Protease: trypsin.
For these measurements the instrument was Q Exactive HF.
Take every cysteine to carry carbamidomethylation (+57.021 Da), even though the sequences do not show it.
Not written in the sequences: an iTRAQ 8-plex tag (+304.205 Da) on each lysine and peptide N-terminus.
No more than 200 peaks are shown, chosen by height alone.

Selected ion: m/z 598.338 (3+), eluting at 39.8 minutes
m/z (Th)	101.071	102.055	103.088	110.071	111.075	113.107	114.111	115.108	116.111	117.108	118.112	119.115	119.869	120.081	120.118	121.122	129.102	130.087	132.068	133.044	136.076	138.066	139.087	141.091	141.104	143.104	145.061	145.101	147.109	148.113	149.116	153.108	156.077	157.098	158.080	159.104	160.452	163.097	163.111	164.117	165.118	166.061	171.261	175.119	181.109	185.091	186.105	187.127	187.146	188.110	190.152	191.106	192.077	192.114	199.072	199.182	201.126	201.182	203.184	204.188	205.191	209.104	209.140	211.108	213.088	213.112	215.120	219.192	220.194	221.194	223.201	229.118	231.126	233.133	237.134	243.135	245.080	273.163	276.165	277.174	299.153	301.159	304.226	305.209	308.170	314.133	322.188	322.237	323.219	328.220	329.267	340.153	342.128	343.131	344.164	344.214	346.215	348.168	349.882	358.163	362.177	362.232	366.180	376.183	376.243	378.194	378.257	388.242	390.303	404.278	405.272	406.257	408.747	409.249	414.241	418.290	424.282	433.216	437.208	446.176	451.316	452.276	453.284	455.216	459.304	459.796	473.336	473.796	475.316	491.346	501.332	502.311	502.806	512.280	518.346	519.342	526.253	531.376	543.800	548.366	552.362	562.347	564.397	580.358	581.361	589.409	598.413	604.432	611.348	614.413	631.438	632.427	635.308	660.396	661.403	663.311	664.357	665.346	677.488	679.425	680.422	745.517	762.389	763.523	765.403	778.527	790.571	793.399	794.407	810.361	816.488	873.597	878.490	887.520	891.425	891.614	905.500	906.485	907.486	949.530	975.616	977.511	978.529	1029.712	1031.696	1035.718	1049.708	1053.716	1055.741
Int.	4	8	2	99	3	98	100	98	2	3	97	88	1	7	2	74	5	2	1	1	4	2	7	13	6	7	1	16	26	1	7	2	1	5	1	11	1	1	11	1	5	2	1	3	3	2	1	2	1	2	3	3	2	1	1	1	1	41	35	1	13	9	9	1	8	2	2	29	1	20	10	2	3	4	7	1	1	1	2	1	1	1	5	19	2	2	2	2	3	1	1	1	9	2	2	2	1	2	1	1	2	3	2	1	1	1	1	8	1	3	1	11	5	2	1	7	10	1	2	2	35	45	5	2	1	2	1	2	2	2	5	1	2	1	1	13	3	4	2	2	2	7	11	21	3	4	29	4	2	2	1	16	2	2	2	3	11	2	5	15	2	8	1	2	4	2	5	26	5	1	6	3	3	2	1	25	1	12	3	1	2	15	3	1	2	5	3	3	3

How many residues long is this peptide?
It has 10 residues.

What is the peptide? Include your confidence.
FPDELAHVEK [very high, 99%]

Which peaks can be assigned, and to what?
102.055 is immonium E | 110.071 is immonium H | 111.075 is immonium H isotope | 113.107 is tag reporter | 114.111 is tag reporter | 115.108 is tag reporter | 116.111 is tag reporter | 117.108 is tag reporter | 118.112 is tag reporter | 119.115 is tag reporter | 120.118 is tag reporter | 121.122 is tag reporter | 305.209 is whole tag | 308.170 is int. AHV | 322.188 is int. LAH | 342.128 is int. PDE | 343.131 is int. PDE isotope | 408.747 is y4++ | 409.249 is y4++ isotope | 424.282 is a1 | 451.316 is y1 | 452.276 is b1 | 453.284 is b1 isotope | 562.347 is y2-H2O | 580.358 is y2 | 581.361 is y2 isotope | 664.357 is b3 | 679.425 is y3 | 680.422 is y3 isotope | 765.403 is a4 | 793.399 is b4 | 794.407 is b4 isotope | 816.488 is y4 | 878.490 is a5 | 887.520 is y5 | 906.485 is b5 | 907.486 is b5 isotope | 949.530 is a6 | 977.511 is b6

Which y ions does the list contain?
y1, y2, y3, y4 and y5.

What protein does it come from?
Protein diaphanous homolog 1 (A0A8C2NVS5), residues 1045 to 1054; number of other genes with the same peptide: 6.

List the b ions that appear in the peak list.
b1, b3, b4, b5 and b6.

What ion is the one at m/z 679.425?
The signal at m/z 679.425 is annotated y3: the last 3 residues (VEK), charge 1+.